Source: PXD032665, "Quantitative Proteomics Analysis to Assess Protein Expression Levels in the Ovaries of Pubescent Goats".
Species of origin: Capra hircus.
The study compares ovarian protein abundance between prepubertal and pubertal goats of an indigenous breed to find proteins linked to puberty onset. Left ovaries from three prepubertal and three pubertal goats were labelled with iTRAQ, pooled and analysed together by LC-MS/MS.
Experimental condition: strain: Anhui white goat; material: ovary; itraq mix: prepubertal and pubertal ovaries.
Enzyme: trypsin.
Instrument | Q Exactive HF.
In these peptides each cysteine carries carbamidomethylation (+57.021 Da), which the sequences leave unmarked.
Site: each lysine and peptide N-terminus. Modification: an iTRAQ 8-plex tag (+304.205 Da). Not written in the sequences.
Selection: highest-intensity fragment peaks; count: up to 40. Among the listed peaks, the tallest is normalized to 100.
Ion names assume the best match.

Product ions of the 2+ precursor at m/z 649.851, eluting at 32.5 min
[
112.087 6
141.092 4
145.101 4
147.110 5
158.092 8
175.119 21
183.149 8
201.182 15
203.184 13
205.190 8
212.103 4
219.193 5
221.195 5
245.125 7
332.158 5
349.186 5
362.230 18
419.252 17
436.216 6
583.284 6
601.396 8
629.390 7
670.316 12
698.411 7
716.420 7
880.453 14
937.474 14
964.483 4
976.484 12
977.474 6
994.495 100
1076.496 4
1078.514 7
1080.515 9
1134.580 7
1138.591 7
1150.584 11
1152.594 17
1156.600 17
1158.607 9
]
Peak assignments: 175.119 (y1); 349.186 (y3); 436.216 (y4); 583.284 (y5); 670.316 (y6); 880.453 (y8); 937.474 (y9); 362.230 (b1); 419.252 (b2); 629.390 (b4); 716.420 (b5); 158.092 (y1-NH3); 245.125 (y2-NH3); 332.158 (y3-NH3); 698.411 (b5-H2O); 601.396 (a4); 112.087 (imm. R-NH3)
Peptide matches:
- GGPISFSSSR - confident
PTMs: only the fixed ones | Calculated monoisotopic mass: 1297.6933 Da | Matched intensity: 37% | Cleavages seen: 7 of 9